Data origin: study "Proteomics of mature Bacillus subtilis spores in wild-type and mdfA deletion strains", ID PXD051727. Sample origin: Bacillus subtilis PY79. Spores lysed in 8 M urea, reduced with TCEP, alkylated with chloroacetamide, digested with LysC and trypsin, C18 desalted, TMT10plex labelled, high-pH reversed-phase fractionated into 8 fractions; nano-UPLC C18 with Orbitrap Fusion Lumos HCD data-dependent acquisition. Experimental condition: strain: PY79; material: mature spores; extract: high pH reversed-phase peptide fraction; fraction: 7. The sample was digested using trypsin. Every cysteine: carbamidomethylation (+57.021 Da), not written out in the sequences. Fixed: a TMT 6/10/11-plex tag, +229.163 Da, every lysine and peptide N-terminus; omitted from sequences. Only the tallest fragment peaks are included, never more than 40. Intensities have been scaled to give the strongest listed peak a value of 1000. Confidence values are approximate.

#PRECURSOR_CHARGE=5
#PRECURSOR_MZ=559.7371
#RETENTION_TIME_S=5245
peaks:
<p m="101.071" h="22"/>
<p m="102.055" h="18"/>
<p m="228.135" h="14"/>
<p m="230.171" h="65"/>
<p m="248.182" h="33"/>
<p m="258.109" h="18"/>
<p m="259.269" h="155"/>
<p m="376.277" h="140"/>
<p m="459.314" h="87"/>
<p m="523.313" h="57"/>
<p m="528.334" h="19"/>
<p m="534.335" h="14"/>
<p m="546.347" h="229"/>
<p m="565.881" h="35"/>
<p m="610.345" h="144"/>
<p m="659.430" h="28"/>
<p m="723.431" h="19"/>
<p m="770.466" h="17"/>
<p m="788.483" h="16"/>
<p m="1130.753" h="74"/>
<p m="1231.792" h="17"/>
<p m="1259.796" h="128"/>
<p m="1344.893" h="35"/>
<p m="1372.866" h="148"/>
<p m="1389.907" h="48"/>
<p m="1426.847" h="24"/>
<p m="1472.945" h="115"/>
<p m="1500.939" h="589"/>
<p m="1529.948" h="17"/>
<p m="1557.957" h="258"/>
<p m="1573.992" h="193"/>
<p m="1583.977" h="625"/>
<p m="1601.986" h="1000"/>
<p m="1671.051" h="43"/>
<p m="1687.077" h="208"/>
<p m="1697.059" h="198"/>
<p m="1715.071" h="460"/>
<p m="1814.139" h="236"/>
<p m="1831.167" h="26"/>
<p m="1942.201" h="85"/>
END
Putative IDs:
1. AKKDELQTIVQELSM[+15.9949]K with an M+1 precursor (99%)
Molecular formula: C112[13C]16H221N25[15N]4O36S | Matched intensity: 85% | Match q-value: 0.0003 | Taxon: Bacillus subtilis | Neutral mass: 2793.649 Da (M+1 peak)
Fragment ions:
immonium Q	101.07
immonium E	102.06
int VQ	228.14
tag ion	230.17
int QE	258.11
y1	376.28
y2-64	459.31
y2	523.31
y3-64	546.35
b4^2	565.88
y3	610.35
y4-64	659.43
y4	723.43
b4	1130.75
b5	1259.80
a7	1472.95
b7	1500.94
a8	1573.99
b8-18	1583.98
b8	1601.99
a9	1687.08
b9-18	1697.06
b9	1715.07
b10	1814.14
b11	1942.20